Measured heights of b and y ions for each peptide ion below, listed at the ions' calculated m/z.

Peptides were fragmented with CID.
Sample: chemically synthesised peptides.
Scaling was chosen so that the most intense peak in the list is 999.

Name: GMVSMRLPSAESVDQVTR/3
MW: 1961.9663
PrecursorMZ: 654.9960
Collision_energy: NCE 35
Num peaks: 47
189.069 17 b2
252.150 3 y4++
276.167 115 y2
288.138 66 b3
309.664 9 y5++
359.198 30 y6++
375.170 141 b4
375.235 141 y3
388.201 9 b7++
402.714 33 y7++
436.728 70 b8++
467.235 23 y8++
480.244 27 b9++
502.754 35 y9++
503.294 144 y4
506.210 14 b5
515.762 105 b10++
546.270 20 y10++
580.284 416 b11++
594.796 231 y11++
618.321 794 y5
623.800 222 b12++
662.311 47 b6
673.334 317 b13++
717.389 192 y6
729.389 159 y13++
730.847 112 b14++
775.395 184 b7
794.877 291 b15++
794.909 291 y14++
804.421 306 y7
838.425 999 y15++
872.448 72 b8
887.959 364 y16++
894.935 243 b17++
933.464 90 y8
953.480 9 y17++
959.480 40 b9
1004.501 18 y9
1030.517 69 b10
1091.533 30 y10
1159.560 31 b11
1188.585 13 y11
1246.592 11 b12
1345.660 5 b13
1457.771 1 y13
1460.687 3 b14

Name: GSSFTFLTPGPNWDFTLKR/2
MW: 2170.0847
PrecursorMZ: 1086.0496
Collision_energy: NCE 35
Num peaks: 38
303.214 1 y2
379.161 2 b4
416.298 6 y3
480.209 5 b5
517.346 15 y4
588.812 6 y9++
617.322 7 y10++
627.277 7 b6
664.414 78 y5
665.849 50 y11++
716.373 24 y12++
740.361 12 b7
772.915 8 y13++
779.441 34 y6
841.409 50 b8
896.973 25 y15++
938.462 7 b9
965.520 18 y7
970.507 12 y16++
995.483 10 b10
998.994 3 b18++
1014.023 18 y17++
1057.539 5 y18++
1079.563 1 y8
1176.616 40 y9
1206.579 2 b12
1233.637 74 y10
1330.690 999 y11
1392.658 7 b13
1431.738 247 y12
1507.685 23 b14
1544.822 66 y13
1654.754 5 b15
1691.890 17 y14
1792.938 6 y15
1868.885 5 b17
1940.006 1 y16
1996.980 8 b18

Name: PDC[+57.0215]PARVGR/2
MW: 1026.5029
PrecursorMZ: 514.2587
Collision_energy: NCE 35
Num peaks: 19
175.119 16 y1
213.087 12 b2
232.140 8 y2
244.159 8 y4++
279.677 1 y5++
328.204 8 y6++
331.209 20 y3
373.118 24 b3
408.219 999 y7++
427.203 14 b8++
470.170 79 b4
541.208 21 b5
558.347 6 y5
655.400 33 y6
697.309 28 b6
796.377 8 b7
815.430 6 y7
853.398 14 b8
930.457 7 y8

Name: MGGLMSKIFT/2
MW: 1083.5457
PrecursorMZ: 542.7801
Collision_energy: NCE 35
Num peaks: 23
189.069 61 b2
246.091 228 b3
267.134 385 y2
298.176 12 y5++
353.175 8 b7++
359.175 315 b4
380.218 32 y3
409.717 62 b8++
420.238 8 y7++
448.749 34 y8++
477.260 72 y9++
483.251 944 b9++
490.215 425 b5
508.313 140 y4
577.247 190 b6
595.345 543 y5
705.342 139 b7
726.385 833 y6
818.426 999 b8
839.470 54 y7
896.491 110 y8
953.512 110 y9
965.495 852 b9

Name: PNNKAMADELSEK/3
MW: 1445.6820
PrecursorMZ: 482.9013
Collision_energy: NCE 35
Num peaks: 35
147.113 44 y1
182.097 2 y3++
212.103 73 b2
263.143 34 b5++
276.155 61 y2
303.161 25 y5++
326.146 299 b3
328.663 69 b6++
360.674 19 y6++
363.187 163 y3
364.181 66 b7++
396.193 48 y7++
421.695 271 b8++
454.241 113 b4
461.713 197 y8++
476.271 999 y4
486.216 1 b9++
497.232 13 y9++
525.278 122 b5
542.758 65 b10++
561.279 48 y10++
586.274 255 b11++
605.314 230 y5
618.300 295 y11++
656.318 60 b6
675.322 731 y12++
720.341 352 y6
727.356 66 b7
791.378 346 y7
842.383 22 b8
922.419 94 y8
971.425 8 b9
993.456 60 y9
1084.509 6 b10
1121.551 3 y10